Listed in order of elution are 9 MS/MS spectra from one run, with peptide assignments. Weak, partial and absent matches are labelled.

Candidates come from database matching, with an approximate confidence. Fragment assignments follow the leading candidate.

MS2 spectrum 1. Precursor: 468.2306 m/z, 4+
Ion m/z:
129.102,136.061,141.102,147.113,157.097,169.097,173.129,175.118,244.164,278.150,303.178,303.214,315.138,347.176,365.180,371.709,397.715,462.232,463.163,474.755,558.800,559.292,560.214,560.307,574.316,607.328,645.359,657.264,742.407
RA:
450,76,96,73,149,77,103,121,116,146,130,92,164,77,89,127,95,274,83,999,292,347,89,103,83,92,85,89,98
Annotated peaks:
ion	m/z
y1 +R	175.118
y2 +Q	303.178
y4 +KE	560.307
y6^2+ +PH	397.715
y8^2+ +PG	474.755
y10^2+ +PA	558.800
y11^2+ +P	607.328
b4	463.163
b5 +P	560.214
b6 +P	657.264
b4-H3PO4	365.180
b5-H3PO4	462.232
b6-H3PO4	559.292
internal PA-CO	141.102
internal PA	169.097
Likeliest peptide: S[Phospho]PPTPPPPAPGPHKEQR
Est. probability: 0.70
Other possibilities: SPPT[Phospho]PPPPAPGPHKEQR 0.25
Localization is not certain.

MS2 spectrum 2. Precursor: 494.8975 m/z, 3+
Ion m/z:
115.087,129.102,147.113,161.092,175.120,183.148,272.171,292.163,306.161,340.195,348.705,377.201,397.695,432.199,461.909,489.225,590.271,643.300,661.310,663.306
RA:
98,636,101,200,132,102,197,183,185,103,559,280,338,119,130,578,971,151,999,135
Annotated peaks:
ion	m/z
y1 +R	175.120
y2 +P	272.171
y3 +C[Carbamidomethyl]	432.199
y4 +G	489.225
y5 +T	590.271
y6 +A	661.310
y6-H2O	643.300
b6-H3PO4^2+	306.161
a2	161.092
Likeliest peptide: TSKQS[Phospho]PLATGC[Carbamidomethyl]PR
Est. probability: 0.80
Other possibilities: TS[Phospho]KQSPLATGC[Carbamidomethyl]PR 0.10; T[Phospho]SKQSPLATGC[Carbamidomethyl]PR 0.10
Localization is not certain.

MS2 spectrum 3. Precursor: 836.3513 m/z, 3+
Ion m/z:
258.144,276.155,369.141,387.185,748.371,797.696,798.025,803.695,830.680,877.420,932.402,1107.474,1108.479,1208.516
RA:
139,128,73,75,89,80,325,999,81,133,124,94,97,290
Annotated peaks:
ion	m/z
y2 +EK	276.155
y6	748.371
y7 +E	877.420
y9 +DD	1107.474
y10 +T	1208.516
y2-H2O	258.144
y3-H2O	387.185
prec-H3PO4^3+	803.695
prec-NH3^3+	830.680
y9 13C	1108.479
Likeliest peptide: RSTSQNS[Phospho]NTDKTDDELTEEEK
Est. probability: 0.20
Other possibilities: RSTS[Phospho]QNSNTDKTDDELTEEEK 0.20; RS[Phospho]TSQNSNTDKTDDELTEEEK 0.20; RSTSQNSNT[Phospho]DKTDDELTEEEK 0.15
Localization is not certain.

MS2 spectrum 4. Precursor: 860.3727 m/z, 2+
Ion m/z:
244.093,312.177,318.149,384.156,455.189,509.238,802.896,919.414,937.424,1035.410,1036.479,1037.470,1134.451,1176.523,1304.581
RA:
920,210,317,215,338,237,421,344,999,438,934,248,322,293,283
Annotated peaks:
ion	m/z
y10	1035.410
y11 +V	1134.451
y13 +GI	1304.581
b3 +ADG	244.093
y10-H3PO4	937.424
y11-H3PO4	1036.479
b6-H2O	455.189
Likeliest peptide: ADGATGIVSSS[Phospho]NSSTASK
Est. probability: 0.10
Other possibilities: ADGATGIVSSSNSS[Phospho]TASK 0.10; ADGATGIVSSSNSSTAS[Phospho]K 0.10; ADGATGIVSSSNS[Phospho]STASK 0.10
Localization is not certain.

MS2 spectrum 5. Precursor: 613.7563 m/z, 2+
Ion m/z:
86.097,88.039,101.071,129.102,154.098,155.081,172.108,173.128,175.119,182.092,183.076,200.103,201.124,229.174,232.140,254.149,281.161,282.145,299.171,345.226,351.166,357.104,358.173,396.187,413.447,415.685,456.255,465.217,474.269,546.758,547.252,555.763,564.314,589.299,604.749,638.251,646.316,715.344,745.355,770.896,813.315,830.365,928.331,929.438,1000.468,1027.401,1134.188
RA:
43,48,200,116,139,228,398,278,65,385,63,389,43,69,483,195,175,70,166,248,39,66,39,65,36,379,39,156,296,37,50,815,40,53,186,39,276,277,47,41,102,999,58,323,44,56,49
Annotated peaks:
ion	m/z
y1 +R	175.119
y2 +G	232.140
y3 +I	345.226
y4 +E	474.269
y5 +D	589.299
y6 +G	646.316
y7 +S[Phospho]	813.315
y8 +D	928.331
y9 +V	1027.401
b2 +QA	200.103
b3 +V	299.171
y4-H2O	456.255
y7-H3PO4	715.344
y7-H3PO4^2+	358.173
y8-H3PO4	830.365
y8-H3PO4^2+	415.685
y9-H3PO4	929.438
y9-H3PO4^2+	465.217
y10-H3PO4	1000.468
b2-H2O	182.092
b2-NH3	183.076
b3-H2O	281.161
b3-NH3	282.145
b4-H2O	396.187
a1	101.071
a2	172.108
prec-H2O^2+	604.749
imm(L/I)	86.097
imm(D)	88.039
Likeliest peptide: QAVDS[Phospho]GDEIGR
Est. probability: 0.99

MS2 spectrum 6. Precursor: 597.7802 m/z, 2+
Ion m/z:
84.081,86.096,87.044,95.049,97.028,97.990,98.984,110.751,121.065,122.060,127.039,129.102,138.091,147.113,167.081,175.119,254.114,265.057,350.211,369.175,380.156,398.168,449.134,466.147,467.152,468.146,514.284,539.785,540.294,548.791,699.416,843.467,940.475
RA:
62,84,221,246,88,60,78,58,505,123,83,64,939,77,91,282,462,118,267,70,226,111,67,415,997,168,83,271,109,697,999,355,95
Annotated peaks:
ion	m/z
y1 +R	175.119
y7	699.416
y7^2+	350.211
y9 +GS	843.467
y11^2+ +PS	514.284
b2 +S[Phospho]P	265.057
b2-H3PO4	167.081
b3-H3PO4	254.114
b5-H3PO4	398.168
prec-H3PO4^2+	548.791
imm(L/I)	86.096
Likeliest peptide: S[Phospho]PSGSPGGTIVR
Est. probability: 0.90

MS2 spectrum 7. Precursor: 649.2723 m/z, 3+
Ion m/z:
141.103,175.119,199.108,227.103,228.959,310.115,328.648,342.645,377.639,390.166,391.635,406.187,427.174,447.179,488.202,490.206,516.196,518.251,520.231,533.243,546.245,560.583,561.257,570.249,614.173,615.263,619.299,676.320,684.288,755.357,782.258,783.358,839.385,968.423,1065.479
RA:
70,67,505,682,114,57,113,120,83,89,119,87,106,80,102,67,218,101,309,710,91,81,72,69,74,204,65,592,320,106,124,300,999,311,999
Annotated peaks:
ion	m/z
y1 +R	175.119
y3 +C[Carbamidomethyl]A	406.187
y4 +N	520.231
y5 +V	619.299
y6 +G	676.320
y7 +Y	839.385
y8 +E	968.423
y9 +P	1065.479
y9^2+	533.243
b7	782.258
b7^2+	391.635
b5-H3PO4	490.206
b7-H3PO4	684.288
b7-H3PO4^2+	342.645
b8-H3PO4	783.358
a2	141.103
internal PE-CO	199.108
internal PE	227.103
internal HDG	310.115
internal PEY	390.166
Likeliest peptide: APS[Phospho]HDGHVPEYGVNC[Carbamidomethyl]AR
Est. probability: 0.99

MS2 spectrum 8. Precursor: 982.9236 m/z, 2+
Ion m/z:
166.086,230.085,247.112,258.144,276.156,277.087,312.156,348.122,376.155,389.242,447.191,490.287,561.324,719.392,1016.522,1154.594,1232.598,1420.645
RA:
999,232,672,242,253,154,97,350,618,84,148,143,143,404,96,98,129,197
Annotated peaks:
ion	m/z
y2 +EK	276.156
y3 +I	389.242
y4 +T	490.287
y5 +A	561.324
y7 +GT	719.392
b2 +VM[Oxidation]	247.112
b3 +E	376.155
b4 +A	447.191
y2-H2O	258.144
y10-H3PO4	1016.522
y12-H3PO4	1232.598
b3-CH4SO	312.156
internal M[Oxidation]E	277.087
internal M[Oxidation]EA	348.122
Likeliest peptide: VM[Oxidation]EASTTDS[Phospho]LDGTATIEK
Est. probability: 0.90
Other possibilities: VM[Oxidation]EASTT[Phospho]DSLDGTATIEK 0.05
Localization is not certain.

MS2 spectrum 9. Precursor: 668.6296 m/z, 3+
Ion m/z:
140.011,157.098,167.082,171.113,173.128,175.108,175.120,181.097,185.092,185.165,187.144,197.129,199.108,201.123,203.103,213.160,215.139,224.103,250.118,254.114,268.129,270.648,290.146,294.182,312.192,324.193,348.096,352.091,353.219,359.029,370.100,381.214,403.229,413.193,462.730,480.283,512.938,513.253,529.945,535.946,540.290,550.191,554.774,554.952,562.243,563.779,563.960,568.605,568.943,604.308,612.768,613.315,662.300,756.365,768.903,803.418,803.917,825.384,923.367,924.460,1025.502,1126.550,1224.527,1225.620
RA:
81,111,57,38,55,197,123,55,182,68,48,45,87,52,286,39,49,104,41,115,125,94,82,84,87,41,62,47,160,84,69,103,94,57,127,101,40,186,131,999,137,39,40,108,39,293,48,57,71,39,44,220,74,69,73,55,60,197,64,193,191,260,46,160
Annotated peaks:
ion	m/z
y1 +R	175.120
y2 +D	290.146
y3 +L	403.229
y4 +H	540.290
y4^2+	270.648
y6 +SE	756.365
y7 +S[Phospho]	923.367
y9^2+ +TV	562.243
y10 +T	1224.527
y10^2+	612.768
y11^2+ +V	662.300
b2 +TT	203.103
b3 +S[Phospho]	370.100
y7-H3PO4	825.384
y7-H3PO4^2+	413.193
y8-H3PO4	924.460
y8-H3PO4^2+	462.730
y9-H3PO4	1025.502
y9-H3PO4^2+	513.253
y10-H3PO4	1126.550
y10-H3PO4^2+	563.779
y11-H3PO4	1225.620
y11-H3PO4^2+	613.315
y14-H3PO4^2+	768.903
b2-H2O	185.092
b3-H2O	352.091
b5-H2O	550.191
a2	175.108
internal PT-CO	171.113
internal VT-CO	173.128
internal PT-H2O	181.097
internal IV-CO	185.165
internal TI-CO	187.144
internal TI-H2O	197.129
internal PT	199.108
internal VT	201.123
internal IV	213.160
internal TI	215.139
internal PTI-H2O	294.182
internal PTI	312.192
Likeliest peptide: TTS[Phospho]PTIVTTVS[Phospho]SEHLDR
Est. probability: 0.70
Other possibilities: T[Phospho]TSPTIVTTVS[Phospho]SEHLDR 0.15; TT[Phospho]SPTIVTTVS[Phospho]SEHLDR 0.10
Localization is not certain.

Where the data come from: Taxon: Caenorhabditis elegans. The study asks how C. elegans encodes a learned salt concentration, and seeks neuronal targets of the kinase PKC-1. Neuron-specific proteins were biotinylated by pan-neuronal TurboID and enriched with streptavidin. Total and phosphopeptide profiles were then compared between pkc-1 loss-of-function mutants and worms expressing gain-of-function pkc-1 pan-neuronally, in triplicate. Young adult worms sonicated in PTS buffer; biotinylated proteins enriched on streptavidin agarose; reduced, alkylated, trypsin digested, detergent removed, C18 desalted. The sample: material: whole animals, neuronal proteins labelled by TurboID; genotype: pkc-1(nj3) loss of function; pan-neuronal TurboID; time: young adult; extract: streptavidin-enriched proteins, phosphopeptides. Digestion was done with trypsin. Acquired on Q Exactive HF with HCD.